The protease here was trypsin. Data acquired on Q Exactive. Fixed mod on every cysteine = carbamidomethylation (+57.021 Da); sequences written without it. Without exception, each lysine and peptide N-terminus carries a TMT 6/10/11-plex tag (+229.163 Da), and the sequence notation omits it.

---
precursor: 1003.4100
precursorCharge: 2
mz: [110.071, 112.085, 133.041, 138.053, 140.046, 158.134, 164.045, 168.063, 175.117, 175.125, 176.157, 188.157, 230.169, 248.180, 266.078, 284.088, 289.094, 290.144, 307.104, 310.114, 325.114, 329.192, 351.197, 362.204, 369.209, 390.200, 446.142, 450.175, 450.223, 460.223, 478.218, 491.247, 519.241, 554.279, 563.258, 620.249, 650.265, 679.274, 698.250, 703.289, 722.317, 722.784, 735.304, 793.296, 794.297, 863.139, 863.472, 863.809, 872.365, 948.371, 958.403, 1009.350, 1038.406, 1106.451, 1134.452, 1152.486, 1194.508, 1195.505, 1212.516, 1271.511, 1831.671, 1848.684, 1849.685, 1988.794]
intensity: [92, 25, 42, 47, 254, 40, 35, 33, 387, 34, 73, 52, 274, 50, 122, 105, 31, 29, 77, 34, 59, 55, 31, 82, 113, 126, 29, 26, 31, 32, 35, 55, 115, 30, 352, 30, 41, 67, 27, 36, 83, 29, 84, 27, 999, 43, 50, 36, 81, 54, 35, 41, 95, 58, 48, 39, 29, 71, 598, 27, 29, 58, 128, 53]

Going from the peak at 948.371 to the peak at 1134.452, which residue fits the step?
Observed 186.081, residue mass 186.079, matched to tryptophan (W).

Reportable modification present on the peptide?
No modification to report.

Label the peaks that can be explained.
175.117 (y1 +R); 290.144 (y2 +D); 450.175 (y3 +C); 563.258 (y4 +L); 735.304 (y6 +GD); 872.365 (y7 +H); 1212.516 (y10 +PGW); 390.200 (b1 +C); 519.241 (b2 +E); 679.274 (b3 +C); 794.297 (b4 +D); 948.371 (b6 +PG); 1134.452 (b7 +W); 1271.511 (b8 +H); 1194.508 (y10-H2O); 362.204 (a1); 491.247 (a2); 1106.451 (a7); 310.114 (int HGD); 478.218 (int PGWH); 650.265 (int PGWHGD); 110.071 (H immonium); 112.085 (R-NH3 immonium); 133.041 (C(cam) immonium); 230.169 (intact tag)

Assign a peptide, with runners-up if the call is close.
* CECDPGWHGDLCDR: 99%

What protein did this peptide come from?
EGF-like domain-containing protein (NEMVEDRAFT_v1g240820, A7RUQ1), residues 153 to 166.

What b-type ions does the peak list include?
b1, b2, b3, b4, b6, b7 and b8.

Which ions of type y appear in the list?
y1, y2, y3, y4, y6, y7 and y10.